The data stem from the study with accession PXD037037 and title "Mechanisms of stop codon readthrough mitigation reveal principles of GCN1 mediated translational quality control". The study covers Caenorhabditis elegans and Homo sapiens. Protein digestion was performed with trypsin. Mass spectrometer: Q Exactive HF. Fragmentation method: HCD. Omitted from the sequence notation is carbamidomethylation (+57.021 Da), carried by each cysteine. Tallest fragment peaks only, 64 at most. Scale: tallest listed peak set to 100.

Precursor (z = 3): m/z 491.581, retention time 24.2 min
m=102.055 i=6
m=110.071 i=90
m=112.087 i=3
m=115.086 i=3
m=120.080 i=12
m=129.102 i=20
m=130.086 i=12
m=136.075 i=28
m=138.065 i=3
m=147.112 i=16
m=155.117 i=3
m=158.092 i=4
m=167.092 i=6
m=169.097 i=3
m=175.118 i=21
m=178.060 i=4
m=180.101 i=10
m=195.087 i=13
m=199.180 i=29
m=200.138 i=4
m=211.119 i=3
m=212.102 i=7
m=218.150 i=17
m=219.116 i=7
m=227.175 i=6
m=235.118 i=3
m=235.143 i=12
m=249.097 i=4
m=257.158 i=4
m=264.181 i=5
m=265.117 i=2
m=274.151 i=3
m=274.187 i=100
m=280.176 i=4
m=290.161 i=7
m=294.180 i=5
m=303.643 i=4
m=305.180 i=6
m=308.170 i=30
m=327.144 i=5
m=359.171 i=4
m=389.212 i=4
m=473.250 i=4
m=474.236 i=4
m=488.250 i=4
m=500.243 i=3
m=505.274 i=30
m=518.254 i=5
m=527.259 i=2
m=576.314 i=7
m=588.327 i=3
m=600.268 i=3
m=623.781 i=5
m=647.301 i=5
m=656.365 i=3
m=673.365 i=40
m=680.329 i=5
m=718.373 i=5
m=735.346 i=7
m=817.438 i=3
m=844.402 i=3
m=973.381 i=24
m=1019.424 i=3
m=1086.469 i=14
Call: ILARENEEEDVR
Certainty: 99%
Modifications: none | Formula: C60H101N19O24 | Theoretical neutral mass: 1471.7267 Da | Protein match: Isoform 3 of Pericentriolar material 1 protein (PCM1, Q15154-3) | Taxon: Homo sapiens | Residues the ladder does not order: A3-R4, E5-E7
Marked peaks: {"175.12": "y1", "274.19": "y2", "389.21": "y3", "518.25": "y4", "647.30": "y5", "1019.42": "y8", "623.78": "y10++", "680.33": "y11++", "227.18": "b2", "158.09": "y1-NH3", "257.16": "y2-NH3", "500.24": "y4-H2O", "199.18": "a2", "102.06": "immonium E", "112.09": "immonium R-NH3"}